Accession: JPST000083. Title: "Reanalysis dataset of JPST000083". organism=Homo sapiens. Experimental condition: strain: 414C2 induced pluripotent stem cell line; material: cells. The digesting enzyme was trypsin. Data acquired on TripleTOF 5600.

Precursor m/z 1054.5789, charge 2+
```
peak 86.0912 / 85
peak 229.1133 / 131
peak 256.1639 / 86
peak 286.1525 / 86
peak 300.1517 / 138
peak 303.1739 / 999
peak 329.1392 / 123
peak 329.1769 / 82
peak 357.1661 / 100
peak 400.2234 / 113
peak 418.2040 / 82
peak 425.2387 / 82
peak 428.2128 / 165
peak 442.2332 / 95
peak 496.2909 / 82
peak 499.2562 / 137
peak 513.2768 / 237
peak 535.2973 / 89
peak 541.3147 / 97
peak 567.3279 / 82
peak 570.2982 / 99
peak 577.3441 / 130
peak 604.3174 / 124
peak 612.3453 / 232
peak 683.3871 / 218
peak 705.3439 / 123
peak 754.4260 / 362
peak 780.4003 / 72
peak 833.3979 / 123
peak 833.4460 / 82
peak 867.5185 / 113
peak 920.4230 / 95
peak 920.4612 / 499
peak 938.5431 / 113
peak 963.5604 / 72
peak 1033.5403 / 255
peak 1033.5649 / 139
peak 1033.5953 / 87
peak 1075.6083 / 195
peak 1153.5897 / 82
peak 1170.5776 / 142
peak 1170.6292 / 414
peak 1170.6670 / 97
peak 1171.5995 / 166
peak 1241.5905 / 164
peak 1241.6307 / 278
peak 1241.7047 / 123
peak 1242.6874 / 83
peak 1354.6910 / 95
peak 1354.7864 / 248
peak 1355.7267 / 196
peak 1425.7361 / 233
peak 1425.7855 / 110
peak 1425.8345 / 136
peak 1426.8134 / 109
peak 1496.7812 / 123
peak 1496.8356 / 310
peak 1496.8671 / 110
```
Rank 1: GAVEALAAALAHISGATSVDQR - firm, 99%
Modified residues: none; Formula: C89H150N28O31; Theoretical neutral mass: 2107.1022 Da; Error: +19.5 ppm; Share of listed intensity explained: 43%; Bonds covered: 12 of 21; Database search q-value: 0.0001; Taxon: Homo sapiens; Residues the ladder does not order: G1-A5, L6-A7, G15-A16, T17-V19, Q21-R22
Labelled peaks: y2+ 303.1739 | y9+ 920.4612 | y12+ 1241.6307 | y10+ 1033.5403 | y14+ 1425.7361 | b7+ 612.3453 | b12+ 1075.6083 | b5+ 428.2128 | y11+ 1170.5776 | y4-H2O+ 499.2562 | y6+ 705.3439 | y8+ 833.3979 | y15+ 1496.7812 | b11+ 938.5431 | b13-H2O+ 1170.6670 | y13+ 1354.6910 | int. ALA 256.1639 | y2-NH3+ 286.1525 | y3+ 418.2040